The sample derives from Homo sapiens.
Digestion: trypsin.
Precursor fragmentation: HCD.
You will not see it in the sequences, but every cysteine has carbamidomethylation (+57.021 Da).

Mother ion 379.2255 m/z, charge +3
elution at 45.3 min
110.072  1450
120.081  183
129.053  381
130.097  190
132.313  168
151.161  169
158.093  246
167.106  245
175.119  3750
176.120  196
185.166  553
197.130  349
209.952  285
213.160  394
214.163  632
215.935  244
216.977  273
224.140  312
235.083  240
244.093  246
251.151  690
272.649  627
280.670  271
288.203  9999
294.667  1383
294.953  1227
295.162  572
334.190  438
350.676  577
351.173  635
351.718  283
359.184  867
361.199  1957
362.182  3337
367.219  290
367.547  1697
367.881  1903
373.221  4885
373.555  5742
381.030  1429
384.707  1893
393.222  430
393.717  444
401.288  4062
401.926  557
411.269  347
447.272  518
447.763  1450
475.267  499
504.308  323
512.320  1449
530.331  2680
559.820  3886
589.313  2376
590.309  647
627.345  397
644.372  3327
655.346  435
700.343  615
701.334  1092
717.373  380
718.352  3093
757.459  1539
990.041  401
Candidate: QLHLNQ[Deamidated]LIR
Probability correct: 95%
Chemical formula: C50H86N16O14
Calculated monoisotopic mass: 1134.6509 Da
Explained intensity: 69%
Bond coverage: 8 of 8
Source protein: DNA replication licensing factor MCM2 (MCM2, P49736)
Residues: 299-307
Taxon: Homo sapiens
Precursor neutral mass: 1134.655 Da
Assigned peaks: 288.203: y2, 373.555: precursor-H2O+++ 13C, 373.221: precursor-H2O+++, 401.288: y3, 175.119: y1, 362.182: b3-NH3, 644.372: y5, 718.352: b6-NH3, 530.331: y4, 589.313: b5-NH3, 361.199: b3-H2O, 757.459: y6, 110.072: imm. H, 447.763: y7++, 512.320: y4-H2O, 294.667: b5-H2O++, 359.184: b6-H2O++, 251.151: internal LH, 295.162: b5-NH3++, 475.267: b4-NH3, 627.345: y5-NH3, 717.373: b6-H2O, 504.308: y8++, 224.140: b2-H2O, 244.093: internal NQ[Deamidated], 158.093: y1-NH3